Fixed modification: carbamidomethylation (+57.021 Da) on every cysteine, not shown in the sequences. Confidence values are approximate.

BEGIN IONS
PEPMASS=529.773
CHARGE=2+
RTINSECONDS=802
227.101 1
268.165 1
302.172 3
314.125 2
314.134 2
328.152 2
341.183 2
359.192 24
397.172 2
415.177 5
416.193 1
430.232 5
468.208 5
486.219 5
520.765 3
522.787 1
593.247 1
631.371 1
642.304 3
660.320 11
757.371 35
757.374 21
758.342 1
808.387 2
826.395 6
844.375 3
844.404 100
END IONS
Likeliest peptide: TISPETAPDK (confidence 99%)
Modifications: none; Molecular formula: C45H75N11O18; Calculated mass: 1057.5292 Da; Share of listed intensity explained: 74%; Protein: Argininosuccinate synthase (argG, Q57FU2); Location: 212-221; Organism: Brucella abortus; Measured neutral mass: 1057.531 Da; Order not fixed by the main ion series: T1-I2, E5-T6, P8-K10
Annotation: 227.101 = internal-PE; 302.172 = b3; 314.134 = internal-SPE; 328.152 = internal-PET; 341.183 = y3-H2O; 359.192 = y3; 430.232 = y4; 520.765 = p-H2O++; 642.304 = y6-H2O; 660.320 = y6; 757.374 = y7; 826.395 = y8-H2O; 844.404 = y8

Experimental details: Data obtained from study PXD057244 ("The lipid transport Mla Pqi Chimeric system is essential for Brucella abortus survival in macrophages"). The biological material was derived from Brucella abortus. Sample details: material: cell lysate; extract: Strep-tag affinity pull-down of MpcA (MagStrep XT beads). The sample was digested using trypsin. The spectra were recorded on timsTOF Pro.